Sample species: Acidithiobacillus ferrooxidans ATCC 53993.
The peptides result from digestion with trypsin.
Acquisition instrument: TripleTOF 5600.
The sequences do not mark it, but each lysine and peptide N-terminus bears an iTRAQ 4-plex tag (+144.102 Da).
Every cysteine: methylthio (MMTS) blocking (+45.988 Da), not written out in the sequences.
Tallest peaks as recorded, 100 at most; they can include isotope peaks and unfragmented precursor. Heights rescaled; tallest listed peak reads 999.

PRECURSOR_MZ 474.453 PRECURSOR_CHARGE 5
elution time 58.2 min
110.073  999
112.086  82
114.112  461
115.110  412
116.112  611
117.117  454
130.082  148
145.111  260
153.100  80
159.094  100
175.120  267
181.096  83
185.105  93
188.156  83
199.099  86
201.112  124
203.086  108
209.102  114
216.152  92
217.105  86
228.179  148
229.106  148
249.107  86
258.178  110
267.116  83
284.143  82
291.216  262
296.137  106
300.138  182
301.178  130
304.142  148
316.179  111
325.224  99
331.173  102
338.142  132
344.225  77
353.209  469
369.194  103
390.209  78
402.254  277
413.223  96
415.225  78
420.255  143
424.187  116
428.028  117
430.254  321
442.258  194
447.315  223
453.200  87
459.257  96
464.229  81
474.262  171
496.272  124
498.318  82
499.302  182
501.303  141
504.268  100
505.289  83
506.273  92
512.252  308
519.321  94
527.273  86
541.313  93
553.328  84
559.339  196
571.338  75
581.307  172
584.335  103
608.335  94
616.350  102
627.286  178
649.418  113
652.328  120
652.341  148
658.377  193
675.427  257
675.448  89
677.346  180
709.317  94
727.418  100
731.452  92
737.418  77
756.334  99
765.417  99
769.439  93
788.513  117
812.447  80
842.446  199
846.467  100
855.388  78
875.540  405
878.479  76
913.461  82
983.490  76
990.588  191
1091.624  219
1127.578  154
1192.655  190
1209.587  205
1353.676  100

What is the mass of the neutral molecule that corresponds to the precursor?
Using (m/z − 1.00728) × 5, the mass is 2367.229 Da.

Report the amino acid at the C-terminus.
R, that is, arginine.

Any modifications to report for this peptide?
No, none to report.

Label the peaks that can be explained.
y1 = 175.12, y4 = 512.25, y5 = 627.29, y6 = 756.33, y7 = 855.39, y8 = 1127.58, y10 = 1353.68, y10^2 = 677.35, b2 = 353.21, b4 = 581.31, b5 = 652.34, b6 = 765.42, b11^3 = 505.29, y3-17 = 424.19, int PMA = 300.14, int PMAL = 413.22, int PEK = 499.30, H immonium = 110.07, R-17 immonium = 112.09, tag reporter = 114.11, tag reporter = 115.11, tag reporter = 116.11, tag reporter = 117.12

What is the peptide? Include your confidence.
AHPMALLHPEKVEDAHER
Confidence: 0.99
Other possibilities: none close

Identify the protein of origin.
Phosphoenolpyruvate synthase (A4H96_12810, A0A179B8F6), residues 526 to 543; number of other genes with the same peptide: 1.

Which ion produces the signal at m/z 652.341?
The ion observed at m/z 652.341 is b5. It represents the first 5 residues (AHPMA), charge 1+.